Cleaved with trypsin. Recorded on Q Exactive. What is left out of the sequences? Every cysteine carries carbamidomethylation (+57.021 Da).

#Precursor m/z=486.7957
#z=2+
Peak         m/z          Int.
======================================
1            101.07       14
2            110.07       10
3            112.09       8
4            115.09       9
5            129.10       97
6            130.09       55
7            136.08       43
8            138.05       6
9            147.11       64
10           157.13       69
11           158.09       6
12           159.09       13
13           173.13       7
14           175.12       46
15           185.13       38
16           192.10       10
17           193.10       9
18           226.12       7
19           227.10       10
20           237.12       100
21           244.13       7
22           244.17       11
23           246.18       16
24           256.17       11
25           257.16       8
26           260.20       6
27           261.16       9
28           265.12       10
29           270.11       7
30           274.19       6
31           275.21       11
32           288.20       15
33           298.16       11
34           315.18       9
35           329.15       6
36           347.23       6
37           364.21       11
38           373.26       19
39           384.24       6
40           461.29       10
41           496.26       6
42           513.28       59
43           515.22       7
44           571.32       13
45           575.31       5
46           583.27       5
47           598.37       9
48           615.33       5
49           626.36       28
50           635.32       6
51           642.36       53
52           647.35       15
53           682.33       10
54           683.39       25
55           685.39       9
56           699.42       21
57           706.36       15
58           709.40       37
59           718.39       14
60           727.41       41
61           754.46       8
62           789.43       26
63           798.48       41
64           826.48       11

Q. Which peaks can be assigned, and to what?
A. 147.11 is y1 | 246.18 is y2 | 347.23 is y3 | 384.24 is b3 | 513.28 is b4 | 626.36 is b5 | 727.41 is b6 | 364.21 is b6^2 | 826.48 is b7 | 129.10 is y1-H2O | 130.09 is y1-NH3 | 685.39 is y6-H2O | 496.26 is b4-NH3 | 709.40 is b6-H2O | 598.37 is a5 | 699.42 is a6 | 798.48 is a7 | 112.09 is imm. R-NH3

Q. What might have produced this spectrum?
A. RINELTVK [very strong, 99%]

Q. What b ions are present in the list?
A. b3, b4, b5, b6 and b7.